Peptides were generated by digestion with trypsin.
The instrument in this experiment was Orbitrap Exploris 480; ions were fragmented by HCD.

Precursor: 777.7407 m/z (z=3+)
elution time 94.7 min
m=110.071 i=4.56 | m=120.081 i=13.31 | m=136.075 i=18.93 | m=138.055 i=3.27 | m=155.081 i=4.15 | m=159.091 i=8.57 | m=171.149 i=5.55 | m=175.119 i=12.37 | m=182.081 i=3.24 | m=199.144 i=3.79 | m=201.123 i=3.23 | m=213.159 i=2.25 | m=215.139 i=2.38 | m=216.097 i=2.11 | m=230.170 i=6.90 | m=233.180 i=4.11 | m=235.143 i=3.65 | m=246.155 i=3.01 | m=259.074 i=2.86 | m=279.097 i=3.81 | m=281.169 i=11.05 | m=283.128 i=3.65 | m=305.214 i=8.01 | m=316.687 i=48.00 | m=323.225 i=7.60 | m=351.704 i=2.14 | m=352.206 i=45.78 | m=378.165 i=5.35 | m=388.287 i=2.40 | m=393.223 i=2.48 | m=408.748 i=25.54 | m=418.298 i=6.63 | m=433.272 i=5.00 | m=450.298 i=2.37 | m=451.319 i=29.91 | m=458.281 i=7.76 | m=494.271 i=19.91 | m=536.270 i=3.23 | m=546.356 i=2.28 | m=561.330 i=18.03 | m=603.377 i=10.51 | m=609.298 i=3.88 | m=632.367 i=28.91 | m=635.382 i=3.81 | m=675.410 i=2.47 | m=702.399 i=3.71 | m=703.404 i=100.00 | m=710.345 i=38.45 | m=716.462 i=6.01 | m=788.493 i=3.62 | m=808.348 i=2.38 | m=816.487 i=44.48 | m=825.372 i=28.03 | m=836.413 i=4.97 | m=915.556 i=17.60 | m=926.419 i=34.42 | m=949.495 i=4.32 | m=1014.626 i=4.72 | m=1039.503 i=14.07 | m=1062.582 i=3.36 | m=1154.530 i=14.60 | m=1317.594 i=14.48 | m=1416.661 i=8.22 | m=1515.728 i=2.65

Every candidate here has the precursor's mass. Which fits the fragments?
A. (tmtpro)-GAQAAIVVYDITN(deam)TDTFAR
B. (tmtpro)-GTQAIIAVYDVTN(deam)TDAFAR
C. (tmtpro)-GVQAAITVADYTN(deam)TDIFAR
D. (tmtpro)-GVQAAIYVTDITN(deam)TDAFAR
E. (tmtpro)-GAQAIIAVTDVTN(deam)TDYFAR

It is A, (tmtpro)-GAQAAIVVYDITN(deam)TDTFAR. Match counts for b and y ions: 20 for A, 3 for B, 4 for C, 4 for D and 6 for E.

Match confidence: 99%
Identified fragments: 175.119 y1+, 246.155 y2+, 393.223 y3+, 494.271 y4+, 609.298 y5+, 710.345 y6+, 825.372 y7+, 926.419 y8+, 1039.503 y9+, 1154.530 y10+, 1317.594 y11+, 1416.661 y12+, 1515.728 y13+, 433.272 b2+, 561.330 b3+, 632.367 b4+, 703.404 b5+, 816.487 b6+, 915.556 b7+, 1014.626 b8+, 808.348 y7-NH3+, 675.410 a5+, 788.493 a6+, 171.149 int(VV-CO), 199.144 int(VV), 213.159 int(IV), 215.139 int(IT), 279.097 int(YD), 378.165 int(VYD), 120.081 imm F, 136.075 imm Y, 305.214 tag ion